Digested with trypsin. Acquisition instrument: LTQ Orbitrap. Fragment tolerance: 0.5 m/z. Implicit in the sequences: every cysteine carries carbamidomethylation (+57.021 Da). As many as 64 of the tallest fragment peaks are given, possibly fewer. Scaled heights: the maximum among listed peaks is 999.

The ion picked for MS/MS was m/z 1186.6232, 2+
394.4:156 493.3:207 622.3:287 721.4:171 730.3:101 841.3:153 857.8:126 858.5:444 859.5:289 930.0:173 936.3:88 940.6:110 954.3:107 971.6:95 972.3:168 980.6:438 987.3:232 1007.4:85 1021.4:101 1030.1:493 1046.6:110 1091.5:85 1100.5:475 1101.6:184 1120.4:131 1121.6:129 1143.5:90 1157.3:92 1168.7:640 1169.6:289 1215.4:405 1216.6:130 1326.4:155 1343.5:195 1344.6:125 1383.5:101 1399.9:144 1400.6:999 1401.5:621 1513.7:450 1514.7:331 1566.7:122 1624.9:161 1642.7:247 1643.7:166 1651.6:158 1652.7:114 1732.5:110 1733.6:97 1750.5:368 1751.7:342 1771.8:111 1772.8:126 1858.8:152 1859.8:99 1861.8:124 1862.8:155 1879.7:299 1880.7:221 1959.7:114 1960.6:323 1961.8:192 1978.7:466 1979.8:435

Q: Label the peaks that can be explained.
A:
1400.6 y12
1401.5 y12 isotope
1030.1 y18++
1100.5 y9
1978.7 b18
1513.7 y13
858.5 y7
980.6 y17++
1979.8 b18 isotope
1215.4 y10
1750.5 b16
1751.7 b16 isotope
1879.7 b17
859.5 y7 isotope
622.3 y5
1642.7 y14
987.3 y8
1880.7 b17 isotope
493.3 y4
1343.5 y11
1101.6 y9 isotope
930.0 y16++
721.4 y6
972.3 b9
1643.7 y14 isotope
1651.6 b15
1862.8 b17-NH3
841.3 b8-H2O or y7-NH3
1858.8 y16
1216.6 y10 isotope
1772.8 y15 isotope
1344.6 y11 isotope
1861.8 b17-H2O
1959.7 y17
1652.7 b15 isotope
1771.8 y15
940.6 b17++
1046.6 b19++
954.3 b9-H2O
1383.5 y12-NH3
730.3 b7
1859.8 y16 isotope
1157.3 b11

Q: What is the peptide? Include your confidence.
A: EAIVTSEELGQDLEHVEVLQK[Label:13C(6)] - near certain

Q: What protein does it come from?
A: Spectrin alpha chain, non-erythrocytic 1 (Sptan1, P16546), residues 169 to 189.

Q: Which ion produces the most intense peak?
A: That's y12 at m/z 1400.6, in other words the last 12 residues (GQDLEHVEVLQK), charge 1+.